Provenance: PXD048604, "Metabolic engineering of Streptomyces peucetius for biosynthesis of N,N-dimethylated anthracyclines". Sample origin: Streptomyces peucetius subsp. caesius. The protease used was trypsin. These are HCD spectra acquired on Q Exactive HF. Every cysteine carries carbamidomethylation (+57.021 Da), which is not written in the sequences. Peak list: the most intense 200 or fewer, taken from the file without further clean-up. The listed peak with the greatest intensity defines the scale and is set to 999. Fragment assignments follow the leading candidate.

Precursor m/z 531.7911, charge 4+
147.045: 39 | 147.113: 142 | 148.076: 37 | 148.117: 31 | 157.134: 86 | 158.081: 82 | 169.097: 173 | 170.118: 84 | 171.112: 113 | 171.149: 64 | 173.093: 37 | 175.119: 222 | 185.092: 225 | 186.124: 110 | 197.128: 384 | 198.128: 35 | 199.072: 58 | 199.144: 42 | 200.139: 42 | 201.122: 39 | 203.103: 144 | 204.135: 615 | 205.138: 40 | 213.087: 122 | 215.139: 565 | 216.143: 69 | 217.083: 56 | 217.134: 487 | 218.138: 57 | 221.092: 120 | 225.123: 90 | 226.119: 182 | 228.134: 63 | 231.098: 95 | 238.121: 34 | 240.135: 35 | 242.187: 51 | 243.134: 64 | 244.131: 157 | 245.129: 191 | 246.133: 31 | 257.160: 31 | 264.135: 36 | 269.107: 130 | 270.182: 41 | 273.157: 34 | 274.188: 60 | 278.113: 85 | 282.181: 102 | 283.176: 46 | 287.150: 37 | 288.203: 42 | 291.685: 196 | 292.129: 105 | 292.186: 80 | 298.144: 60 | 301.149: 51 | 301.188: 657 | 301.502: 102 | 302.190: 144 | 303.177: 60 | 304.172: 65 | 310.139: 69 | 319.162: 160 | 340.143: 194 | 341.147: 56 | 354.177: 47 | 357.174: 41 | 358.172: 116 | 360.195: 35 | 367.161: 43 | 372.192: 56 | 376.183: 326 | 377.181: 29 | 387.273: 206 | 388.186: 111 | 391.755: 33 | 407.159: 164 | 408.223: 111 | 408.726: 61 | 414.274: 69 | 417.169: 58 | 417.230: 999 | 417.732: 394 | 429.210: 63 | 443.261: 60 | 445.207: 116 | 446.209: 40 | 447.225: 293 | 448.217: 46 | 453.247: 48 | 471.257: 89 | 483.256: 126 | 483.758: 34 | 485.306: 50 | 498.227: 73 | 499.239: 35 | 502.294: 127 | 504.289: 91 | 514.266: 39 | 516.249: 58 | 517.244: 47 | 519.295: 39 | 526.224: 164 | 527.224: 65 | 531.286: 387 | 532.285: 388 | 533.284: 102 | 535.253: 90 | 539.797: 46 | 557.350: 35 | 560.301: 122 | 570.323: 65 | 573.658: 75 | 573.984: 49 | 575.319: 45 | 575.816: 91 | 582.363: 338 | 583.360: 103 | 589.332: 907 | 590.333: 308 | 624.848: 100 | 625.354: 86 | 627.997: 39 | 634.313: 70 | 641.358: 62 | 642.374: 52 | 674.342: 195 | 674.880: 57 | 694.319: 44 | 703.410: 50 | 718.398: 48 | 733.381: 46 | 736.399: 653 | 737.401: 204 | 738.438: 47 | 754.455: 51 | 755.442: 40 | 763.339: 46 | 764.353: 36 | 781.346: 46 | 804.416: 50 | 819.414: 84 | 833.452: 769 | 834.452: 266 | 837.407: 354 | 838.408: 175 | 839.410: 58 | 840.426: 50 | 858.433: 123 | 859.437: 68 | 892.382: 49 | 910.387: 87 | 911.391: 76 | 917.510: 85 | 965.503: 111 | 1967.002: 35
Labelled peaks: 147.113 y1, 204.135 y2, 319.162 y3, 376.183 y4, 447.225 y5, 560.301 y6, 674.342 y7, 837.407 y8, 965.503 y9, 483.256 y9++, 539.797 y10++, 360.195 y10+++, 575.319 y11++, 624.848 y12++, 738.438 y14++, 573.658 y17+++, 627.997 y18+++, 471.257 y18++++, 243.134 b2, 186.124 y2-H2O, 301.149 y3-H2O, 358.172 y4-H2O, 225.123 b2-H2O, 388.186 b3-H2O, 445.207 b4-H2O, 516.249 b5-H2O, 858.433 b8-H2O, 215.139 a2, 270.182 internal VVA, 292.129 internal YGA, 357.174 internal LAGN[Deamidated], 407.159 internal YGAD, 519.295 internal LKYN, 148.117 y1 M+1, 205.138 y2 M+1, 216.143 a2 M+1, 446.209 b4-H2O M+1, 483.758 y9++ M+1, 625.354 y12++ M+1, 838.408 y8 M+1, 839.410 y8 M+2, 859.437 b8-H2O M+1
Assignment: EIYGADKVVALKYNLAGN[Deamidated]GK
Posterior probability: 99%
PTMs: deamidation on N18; Formula: C96H154N24O30; Monoisotopic mass: 2123.1263 Da; Backbone bonds with an ion: 15 of 19; Species: Streptomyces peucetius; Neutral mass: 2123.135 Da; Residues whose order the peaks leave open: E1-I2, G4-D6, K7-V8